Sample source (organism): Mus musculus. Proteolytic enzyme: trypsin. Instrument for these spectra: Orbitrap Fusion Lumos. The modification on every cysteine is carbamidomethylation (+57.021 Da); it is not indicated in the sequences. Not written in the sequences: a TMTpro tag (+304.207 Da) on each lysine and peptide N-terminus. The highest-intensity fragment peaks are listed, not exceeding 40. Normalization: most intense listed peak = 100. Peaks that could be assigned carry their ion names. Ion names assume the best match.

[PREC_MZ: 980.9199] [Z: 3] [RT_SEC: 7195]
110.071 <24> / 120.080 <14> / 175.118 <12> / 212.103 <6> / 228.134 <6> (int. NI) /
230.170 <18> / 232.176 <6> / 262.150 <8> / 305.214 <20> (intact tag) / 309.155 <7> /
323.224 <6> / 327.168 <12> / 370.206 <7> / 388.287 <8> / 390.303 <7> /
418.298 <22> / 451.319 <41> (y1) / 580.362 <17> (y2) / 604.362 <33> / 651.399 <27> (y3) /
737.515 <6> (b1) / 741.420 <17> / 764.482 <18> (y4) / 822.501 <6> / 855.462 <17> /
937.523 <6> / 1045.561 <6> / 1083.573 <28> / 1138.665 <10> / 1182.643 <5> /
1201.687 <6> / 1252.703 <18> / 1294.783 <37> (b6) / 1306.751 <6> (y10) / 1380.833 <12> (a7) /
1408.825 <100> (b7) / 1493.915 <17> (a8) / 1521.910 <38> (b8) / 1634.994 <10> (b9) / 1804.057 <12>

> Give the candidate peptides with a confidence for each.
{"KLELSDNIISGGLEVLAEK": "99%"}

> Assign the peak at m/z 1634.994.
The peak at m/z 1634.994 is b9: the first 9 residues (KLELSDNII), charge 1+.

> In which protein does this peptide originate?
Acidic leucine-rich nuclear phosphoprotein 32 family member E (Anp32e, P97822), residues 68 to 86.